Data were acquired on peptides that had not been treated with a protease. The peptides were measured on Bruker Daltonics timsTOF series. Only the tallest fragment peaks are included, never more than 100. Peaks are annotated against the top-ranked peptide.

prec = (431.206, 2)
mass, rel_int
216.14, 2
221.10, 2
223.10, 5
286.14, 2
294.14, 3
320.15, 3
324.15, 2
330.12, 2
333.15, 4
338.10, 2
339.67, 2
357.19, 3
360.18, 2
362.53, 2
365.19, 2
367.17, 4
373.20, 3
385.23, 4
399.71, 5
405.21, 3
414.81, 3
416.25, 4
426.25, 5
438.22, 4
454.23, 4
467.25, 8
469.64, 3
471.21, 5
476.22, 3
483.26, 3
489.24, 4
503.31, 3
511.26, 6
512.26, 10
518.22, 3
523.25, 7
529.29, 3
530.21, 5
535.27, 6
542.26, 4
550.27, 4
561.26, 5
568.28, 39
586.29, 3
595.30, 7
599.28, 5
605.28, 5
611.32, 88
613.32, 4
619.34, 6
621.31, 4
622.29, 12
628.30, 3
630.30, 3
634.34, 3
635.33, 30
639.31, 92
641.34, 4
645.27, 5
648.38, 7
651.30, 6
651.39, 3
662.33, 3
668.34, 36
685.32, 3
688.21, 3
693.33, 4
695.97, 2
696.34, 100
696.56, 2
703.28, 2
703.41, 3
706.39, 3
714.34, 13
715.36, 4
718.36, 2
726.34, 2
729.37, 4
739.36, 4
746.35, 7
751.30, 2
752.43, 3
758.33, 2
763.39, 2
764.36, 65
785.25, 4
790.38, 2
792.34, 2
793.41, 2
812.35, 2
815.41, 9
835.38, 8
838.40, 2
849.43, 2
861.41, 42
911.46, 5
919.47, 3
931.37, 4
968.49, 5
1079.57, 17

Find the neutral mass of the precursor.
860.397 Da, i.e. (m/z − 1.00728) × 2.

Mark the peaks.
223.10 is y2 +GF, 294.14 is y3 +A, 635.33 is y7, 764.36 is y8 +E, 454.23 is b4, 511.26 is b5 +G, 568.28 is b6 +G, 639.31 is b7 +A, 320.15 is b7^2+, 696.34 is b8 +G, 333.15 is y4-H2O, 746.35 is y8-H2O, 365.19 is b3-H2O, 550.27 is b6-H2O, 621.31 is b7-H2O, 622.29 is b7-NH3, 339.67 is b8-H2O^2+, 426.25 is a4, 483.26 is a5, 611.32 is a7, 668.34 is a8, 861.41 is p, 286.14 is internal ER, 357.19 is internal ERA

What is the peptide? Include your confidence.
PERAGGAGF
Confidence in the match: probable, 90%

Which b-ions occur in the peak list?
b4, b5, b6, b7 and b8.